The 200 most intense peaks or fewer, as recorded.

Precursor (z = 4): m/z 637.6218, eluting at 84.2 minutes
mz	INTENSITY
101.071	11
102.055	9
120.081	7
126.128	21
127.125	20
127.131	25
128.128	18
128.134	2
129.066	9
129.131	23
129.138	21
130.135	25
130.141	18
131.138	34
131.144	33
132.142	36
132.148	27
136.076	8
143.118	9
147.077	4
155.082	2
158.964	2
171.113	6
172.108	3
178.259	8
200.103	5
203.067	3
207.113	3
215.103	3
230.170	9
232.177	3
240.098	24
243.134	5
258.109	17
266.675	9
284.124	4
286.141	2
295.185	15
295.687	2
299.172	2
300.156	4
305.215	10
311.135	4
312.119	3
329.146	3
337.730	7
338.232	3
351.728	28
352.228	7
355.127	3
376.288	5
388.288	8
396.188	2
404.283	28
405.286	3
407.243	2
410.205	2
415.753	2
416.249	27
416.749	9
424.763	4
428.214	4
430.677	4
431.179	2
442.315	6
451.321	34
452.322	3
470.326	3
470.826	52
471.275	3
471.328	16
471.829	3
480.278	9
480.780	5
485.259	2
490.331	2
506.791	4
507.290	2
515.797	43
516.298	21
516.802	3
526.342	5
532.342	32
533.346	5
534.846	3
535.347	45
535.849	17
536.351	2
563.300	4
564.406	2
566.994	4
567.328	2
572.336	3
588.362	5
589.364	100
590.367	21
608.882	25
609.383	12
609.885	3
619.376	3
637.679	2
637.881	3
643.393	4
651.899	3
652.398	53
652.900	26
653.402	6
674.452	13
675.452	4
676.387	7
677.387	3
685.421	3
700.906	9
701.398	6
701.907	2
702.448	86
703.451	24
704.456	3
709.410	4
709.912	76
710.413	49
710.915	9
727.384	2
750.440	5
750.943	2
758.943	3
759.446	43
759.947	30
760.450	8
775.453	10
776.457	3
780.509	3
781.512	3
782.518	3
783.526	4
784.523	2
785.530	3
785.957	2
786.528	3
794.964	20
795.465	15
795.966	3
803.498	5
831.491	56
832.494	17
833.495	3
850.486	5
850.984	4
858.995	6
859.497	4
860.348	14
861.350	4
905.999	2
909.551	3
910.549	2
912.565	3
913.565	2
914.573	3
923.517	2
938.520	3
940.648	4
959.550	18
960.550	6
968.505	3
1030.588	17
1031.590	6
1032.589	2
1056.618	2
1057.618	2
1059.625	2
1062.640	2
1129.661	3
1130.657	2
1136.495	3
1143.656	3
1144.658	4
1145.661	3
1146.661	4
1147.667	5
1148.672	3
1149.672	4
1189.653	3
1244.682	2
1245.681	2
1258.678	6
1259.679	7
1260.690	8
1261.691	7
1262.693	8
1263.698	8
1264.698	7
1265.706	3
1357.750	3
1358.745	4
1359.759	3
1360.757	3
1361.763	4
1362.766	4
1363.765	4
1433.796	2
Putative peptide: [TMTpro]-VQGLEQAVDSFEGK[TMTpro]K[TMTpro] (confidence 99%)
Formula: C95[13C]21H190N22[15N]6O34
Calculated mass: 2546.4526 Da
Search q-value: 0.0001
Protein's organism: Mus musculus
Neutral mass: 2546.458 Da
Stretches of unproven order: none
Fragment ions:
- immonium Q, 101.071
- immonium E, 102.055
- immonium F, 120.081
- tag reporter, 126.128
- tag reporter, 127.125
- tag reporter, 127.131
- tag reporter, 128.128
- tag reporter, 128.134
- tag reporter, 129.131
- tag reporter, 129.138
- tag reporter, 130.135
- tag reporter, 130.141
- tag reporter, 131.138
- tag reporter, 131.144
- tag reporter, 132.142
- tag reporter, 132.148
- GL-CO internal, 143.118
- GL internal, 171.113
- QA-CO internal, 172.108
- QA internal, 200.103
- DS internal, 203.067
- VD internal, 215.103
- EQ-H2O internal, 240.098
- LE internal, 243.134
- EQ internal, 258.109
- AVD internal, 286.141
- QGL internal, 299.172
- GLE internal, 300.156
- intact tag, 305.215
- EQA-H2O internal, 311.135
- EQA internal, 329.146
- a1, 376.288
- b1, 404.283
- b1 isotope, 405.286
- QGLE internal, 428.214
- y2++, 442.315
- y1, 451.321
- y1 isotope, 452.322
- y3++, 470.826
- y3++ isotope, 471.328
- y3++ 2nd isotope, 471.829
- GK[TMTpro] internal, 490.331
- y4-H2O++, 526.342
- b2, 532.342
- b2 isotope, 533.346
- y4++, 535.347
- y4++ isotope, 535.849
- y4++ 2nd isotope, 536.351
- b3-NH3, 572.336
- b3, 589.364
- b3 isotope, 590.367
- y5++, 608.882
- y5++ isotope, 609.383
- y5++ 2nd isotope, 609.885
- EGK[TMTpro] internal, 619.376
- y6-H2O++, 643.393
- y6++, 652.398
- y6++ isotope, 652.900
- y6++ 2nd isotope, 653.402
- a4, 674.452
- a4 isotope, 675.452
- b4-NH3, 685.421
- y7-H2O++, 700.906
- y7-NH3++, 701.398
- b4, 702.448
- b4 isotope, 703.451
- b4 2nd isotope, 704.456
- y7++, 709.912
- y7++ isotope, 710.413
- y7++ 2nd isotope, 710.915
- y8-H2O++, 750.440
- y8-H2O++ isotope, 750.943
- y8++, 759.446
- y8++ isotope, 759.947
- y8++ 2nd isotope, 760.450
- y9-H2O++, 785.957
- y9++, 794.964
- y9++ isotope, 795.465
- y9++ 2nd isotope, 795.966
- a5, 803.498
- b5, 831.491
- b5 isotope, 832.494
- b5 2nd isotope, 833.495
- y10-NH3++, 850.486
- y10-NH3++ isotope, 850.984
- y10++, 858.995
- y10++ isotope, 859.497
- y11++, 923.517
- y3, 940.648
- b6, 959.550
- b6 isotope, 960.550
- b7, 1030.588
- b7 isotope, 1031.590
- b7 2nd isotope, 1032.589
- b8, 1129.661
- b8 isotope, 1130.657
- b9, 1244.682
- b9 isotope, 1245.681

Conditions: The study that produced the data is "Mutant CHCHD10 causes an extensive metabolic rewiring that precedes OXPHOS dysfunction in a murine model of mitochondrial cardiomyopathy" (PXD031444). Sample from Mus musculus. Experimental condition: material: heart. Digestion: trypsin. Setup: Orbitrap Fusion Lumos, HCD.